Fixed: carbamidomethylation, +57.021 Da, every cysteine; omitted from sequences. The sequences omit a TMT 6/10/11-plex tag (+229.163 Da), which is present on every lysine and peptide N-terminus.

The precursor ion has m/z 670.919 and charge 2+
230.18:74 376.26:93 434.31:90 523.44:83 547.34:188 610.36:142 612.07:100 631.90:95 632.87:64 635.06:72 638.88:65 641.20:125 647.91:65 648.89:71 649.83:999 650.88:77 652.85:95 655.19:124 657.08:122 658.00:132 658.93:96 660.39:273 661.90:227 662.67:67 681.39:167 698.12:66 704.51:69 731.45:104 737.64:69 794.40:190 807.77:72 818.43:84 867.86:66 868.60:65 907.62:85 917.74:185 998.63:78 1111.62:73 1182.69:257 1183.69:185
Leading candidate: GFLIASFK, 0.99
Calculated mass: 1339.8270 Da
Backbone bonds with an ion: 6 of 7
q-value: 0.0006
Species: Rattus norvegicus
Stretches of unproven order: G1-F2
Peaks accounted for: y1 at 376.26, y2 at 523.44, y3 at 610.36, y4 at 681.39, y5 at 794.40, y6 at 907.62, b2 at 434.31, b3 at 547.34, b4 at 660.39, b5 at 731.45, b6 at 818.43, p-H2O++ at 661.90

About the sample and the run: The sample was obtained from Rattus norvegicus. The sample: strain: Han Wistar (RjHan:WI); time: 12 weeks on diet; diet: CDAA and CSAA animals mixed in one TMT plex. Proteolytic enzyme: trypsin. Instrument: Orbitrap Fusion Lumos (fragmentation by CID). MS2 resolution: low (0.5 m/z tolerance).